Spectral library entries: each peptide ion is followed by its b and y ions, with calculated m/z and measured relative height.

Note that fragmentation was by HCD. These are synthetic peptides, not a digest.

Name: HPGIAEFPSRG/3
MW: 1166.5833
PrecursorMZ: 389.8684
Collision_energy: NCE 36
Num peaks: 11
208.6162 17 y(4)^2
232.1404 4 y(2)
235.1190 38 b(2)
292.1404 7 b(3)
319.1725 27 y(3)
405.2245 12 b(4)
416.2252 100 y(4)
476.2616 13 b(5)
563.2936 13 y(5)
605.3042 10 b(6)
692.3362 2 y(6)

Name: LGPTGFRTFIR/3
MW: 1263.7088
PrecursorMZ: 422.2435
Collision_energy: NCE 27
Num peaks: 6
171.1128 7 b(2)
175.1190 3 y(1)
448.7587 11 y(7)^2
499.2825 23 y(8)^2
547.8089 47 y(9)^2
576.3196 100 y(10)^2

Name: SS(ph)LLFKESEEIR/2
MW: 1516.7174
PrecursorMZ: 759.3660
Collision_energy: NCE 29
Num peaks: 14
175.1190 20 y(1)
288.2030 30 y(2)
368.1217 51 b(3)
417.2456 13 y(3)
445.7325 11 y(7)^2
481.2058 8 b(4)
519.2667 14 y(8)^2
575.8088 56 y(9)^2
632.3508 20 y(10)^2
633.3203 33 y(5)
762.3629 72 y(6)
890.4578 79 y(7)
1037.5262 100 y(8)
1150.6102 50 y(9)

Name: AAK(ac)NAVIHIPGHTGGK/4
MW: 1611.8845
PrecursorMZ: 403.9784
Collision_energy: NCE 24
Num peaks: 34
143.0815 20 b(2)
147.1128 4 y(1)
157.0972 2 b(3)^2
204.1343 2 y(2)
250.1348 1 y(5)^2
261.1557 6 y(3)
299.1714 1 b(6)^2
301.8314 10 y(9)^3
313.1870 14 b(3)
327.1719 28 y(7)^2
339.5261 2 y(10)^3
353.2100 32 b(10)^3
362.2034 16 y(4)
372.5489 2 y(11)^3
383.7140 7 y(8)^2
396.2279 7 y(12)^3
417.9034 1 b(12)^3
424.2429 5 b(8)^2
427.2299 6 b(4)
434.2422 6 y(13)^3
452.2434 22 y(9)^2
490.9440 31 y(14)^3
498.2671 18 b(5)
499.2623 8 y(5)
508.7854 11 y(10)^2
514.6231 9 y(15)^3
558.3196 10 y(11)^2
593.8382 15 y(12)^2
597.3355 7 b(6)
650.8597 23 y(13)^2
653.3365 100 y(7)
735.9124 2 y(14)^2
766.4206 14 y(8)
903.4796 5 y(9)